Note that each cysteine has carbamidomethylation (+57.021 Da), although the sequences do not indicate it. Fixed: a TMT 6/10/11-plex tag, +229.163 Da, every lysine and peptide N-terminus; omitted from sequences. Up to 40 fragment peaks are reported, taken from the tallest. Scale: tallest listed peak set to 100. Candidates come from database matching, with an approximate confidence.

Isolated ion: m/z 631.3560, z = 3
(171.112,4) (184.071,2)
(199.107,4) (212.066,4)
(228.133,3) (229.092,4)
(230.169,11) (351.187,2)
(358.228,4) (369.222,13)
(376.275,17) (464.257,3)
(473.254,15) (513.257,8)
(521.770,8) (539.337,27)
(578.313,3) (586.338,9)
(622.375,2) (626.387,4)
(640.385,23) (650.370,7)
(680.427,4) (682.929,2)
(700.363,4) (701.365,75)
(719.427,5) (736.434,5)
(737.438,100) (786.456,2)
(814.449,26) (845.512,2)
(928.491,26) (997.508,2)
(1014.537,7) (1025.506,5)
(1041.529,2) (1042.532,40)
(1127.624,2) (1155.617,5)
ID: QDLDINNIPTYK, 99%
Mods: only the fixed ones; Chemical formula: C79[13C]8H140N18[15N]2O26; Theoretical neutral mass: 1891.0457 Da; Precursor mass error: +0.3 ppm; Backbone bonds with an ion: 11 of 11; Measured neutral mass: 1891.046 Da
Peaks accounted for: 737.44 is y4 | 701.37 is b4 | 1042.53 is b7 | 539.34 is y2 | 928.49 is b6 | 814.45 is b5 | 640.39 is y3 | 376.28 is y1 | 473.25 is b2 | 369.22 is y4 2+ | 230.17 is whole tag | 586.34 is b3 | 1014.54 is a7 | 1155.62 is b8 | 719.43 is y4-H2O | 1025.51 is b7-NH3 | 171.11 is internal-PT-CO | 358.23 is b1 | 229.09 is internal-NN | 199.11 is internal-PT | 228.13 is internal-IN | 786.46 is a5 | 622.38 is y3-H2O | 1127.62 is a8

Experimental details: The specimen is from Felis catus. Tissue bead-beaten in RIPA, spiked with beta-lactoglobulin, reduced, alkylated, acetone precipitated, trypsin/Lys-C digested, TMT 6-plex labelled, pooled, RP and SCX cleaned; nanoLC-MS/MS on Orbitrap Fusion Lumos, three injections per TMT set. Recorded for this sample: material: kidney cortex. The peptides result from digestion with trypsin. The instrument in this experiment was Orbitrap Fusion Lumos.